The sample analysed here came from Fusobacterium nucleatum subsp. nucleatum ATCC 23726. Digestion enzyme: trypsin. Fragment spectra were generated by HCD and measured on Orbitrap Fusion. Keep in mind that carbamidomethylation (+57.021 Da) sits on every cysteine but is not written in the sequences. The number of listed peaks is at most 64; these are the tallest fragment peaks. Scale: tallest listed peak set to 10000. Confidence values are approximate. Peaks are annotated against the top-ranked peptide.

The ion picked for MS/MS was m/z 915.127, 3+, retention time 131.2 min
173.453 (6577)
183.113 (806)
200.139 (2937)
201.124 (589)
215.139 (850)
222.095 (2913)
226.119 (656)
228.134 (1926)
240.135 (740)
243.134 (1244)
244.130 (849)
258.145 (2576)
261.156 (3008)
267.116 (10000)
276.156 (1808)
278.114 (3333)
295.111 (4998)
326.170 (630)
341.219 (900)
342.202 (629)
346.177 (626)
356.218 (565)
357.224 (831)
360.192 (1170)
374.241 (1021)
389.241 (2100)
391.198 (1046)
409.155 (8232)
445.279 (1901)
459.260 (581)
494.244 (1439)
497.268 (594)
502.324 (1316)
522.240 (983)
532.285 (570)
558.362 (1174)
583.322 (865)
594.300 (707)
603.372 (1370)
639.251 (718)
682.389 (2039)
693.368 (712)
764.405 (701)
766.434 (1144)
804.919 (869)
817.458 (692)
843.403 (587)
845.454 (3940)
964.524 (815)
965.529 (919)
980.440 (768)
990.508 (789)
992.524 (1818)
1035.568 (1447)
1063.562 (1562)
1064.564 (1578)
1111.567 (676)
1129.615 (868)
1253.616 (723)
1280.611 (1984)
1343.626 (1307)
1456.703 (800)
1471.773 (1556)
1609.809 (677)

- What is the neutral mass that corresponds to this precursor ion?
  2742.359 Da = 3 × (m/z − 1.00728).

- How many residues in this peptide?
  A total of 24 residues.

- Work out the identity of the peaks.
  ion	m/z
y2 +EK	276.156
y3 +I	389.241
y4 +L	502.324
y5 +T	603.372
y6 +Y	766.434
y9 +SYL	1129.615
y13	1471.773
y14 2+ +H	804.919
y18 2+	990.508
y20 2+ +LE	1111.567
b2 +MY	295.111
b3 +N	409.155
b4 +I	522.240
y2-H2O	258.145
a2	267.116
a4	494.244
internal-NIL	341.219
internal-LEV	342.202
internal-ILE	356.218
internal-YNI	391.198

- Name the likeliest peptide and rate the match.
  MYNILEVANSHGGDISYLYTLIEK (0.99)

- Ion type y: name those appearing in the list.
  y2, y3, y4, y5, y6, y9, y13, y14, y18 and y20.